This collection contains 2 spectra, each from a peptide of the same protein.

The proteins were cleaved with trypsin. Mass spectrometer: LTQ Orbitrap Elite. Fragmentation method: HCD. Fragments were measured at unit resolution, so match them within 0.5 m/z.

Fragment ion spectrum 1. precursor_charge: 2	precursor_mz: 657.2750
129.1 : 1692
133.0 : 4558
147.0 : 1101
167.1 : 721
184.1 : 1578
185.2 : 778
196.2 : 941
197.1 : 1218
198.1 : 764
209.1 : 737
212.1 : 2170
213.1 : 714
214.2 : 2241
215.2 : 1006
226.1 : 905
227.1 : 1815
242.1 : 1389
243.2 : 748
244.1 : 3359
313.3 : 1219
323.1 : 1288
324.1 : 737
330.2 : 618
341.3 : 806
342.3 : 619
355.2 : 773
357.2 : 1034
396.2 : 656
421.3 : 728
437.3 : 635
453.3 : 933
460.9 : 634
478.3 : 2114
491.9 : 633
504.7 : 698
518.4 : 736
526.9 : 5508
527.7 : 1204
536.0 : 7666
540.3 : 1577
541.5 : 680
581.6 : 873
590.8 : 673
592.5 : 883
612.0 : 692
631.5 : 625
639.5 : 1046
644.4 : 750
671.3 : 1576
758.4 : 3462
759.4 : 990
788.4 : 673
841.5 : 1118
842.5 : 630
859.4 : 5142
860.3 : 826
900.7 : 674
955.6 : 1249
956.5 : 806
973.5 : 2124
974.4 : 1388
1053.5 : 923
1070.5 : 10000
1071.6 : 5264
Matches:
1. DQPNTSMSRYD | secure
Peak annotations:
  1070.5 y9
  536.0 y9(2+)
  526.9 y9-18(2+)
  1071.6 y9 13C
  859.4 y7
  758.4 y6
  244.1 b2
  973.5 y8
  227.1 b2-17
  540.3 y4
  671.3 y5
  974.4 y8 13C
  323.1 b3-18
  313.3 a3
  759.4 y6 13C
  453.3 y3
  1053.5 y9-17
  226.1 b2-18
  860.3 y7 13C
  341.3 b3
  421.3 y7-18(2+)
  541.5 y4 13C
  437.3 b4-18

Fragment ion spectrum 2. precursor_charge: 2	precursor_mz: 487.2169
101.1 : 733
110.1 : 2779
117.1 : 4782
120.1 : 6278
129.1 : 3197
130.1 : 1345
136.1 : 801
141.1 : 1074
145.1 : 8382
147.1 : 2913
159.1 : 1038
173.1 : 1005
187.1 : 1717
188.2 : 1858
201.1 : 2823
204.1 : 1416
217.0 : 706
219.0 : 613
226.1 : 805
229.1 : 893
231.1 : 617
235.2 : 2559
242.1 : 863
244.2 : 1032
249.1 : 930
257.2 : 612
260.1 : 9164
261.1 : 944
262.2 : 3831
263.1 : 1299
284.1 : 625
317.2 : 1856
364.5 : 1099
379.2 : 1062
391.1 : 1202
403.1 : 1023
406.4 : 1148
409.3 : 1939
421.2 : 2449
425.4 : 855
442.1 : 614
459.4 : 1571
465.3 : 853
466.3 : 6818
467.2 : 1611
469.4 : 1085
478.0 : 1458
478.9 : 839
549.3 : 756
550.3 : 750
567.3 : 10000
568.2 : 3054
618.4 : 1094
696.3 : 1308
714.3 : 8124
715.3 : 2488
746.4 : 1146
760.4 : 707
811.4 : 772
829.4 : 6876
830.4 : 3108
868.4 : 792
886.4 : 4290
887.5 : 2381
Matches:
1. SGDFTGFDK | secure
Peak annotations:
  567.3 y5
  260.1 b3
  145.1 b2
  714.3 y6
  829.4 y7
  466.3 y4
  120.1 imm(F)
  117.1 a2
  886.4 y8
  262.2 y2
  129.1 y1-18
  830.4 y7 13C
  568.2 y5 13C
  147.1 y1
  715.3 y6 13C
  887.5 y8 13C
  409.3 y3
  467.2 y4 13C
  379.2 a4
  244.2 y2-18
  242.1 b3-18
  868.4 y8-18
  811.4 y7-18
  549.3 y5-18
  284.1 y5(2+)

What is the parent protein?
Endoglucanase F (celCCF, P37698, Ruminiclostridium cellulolyticum).

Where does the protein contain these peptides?
SGDFTGFDK (100-108), DQPNTSMSRYD (123-133).

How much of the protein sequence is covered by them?
Coverage by residue: 20 of 722 (3%).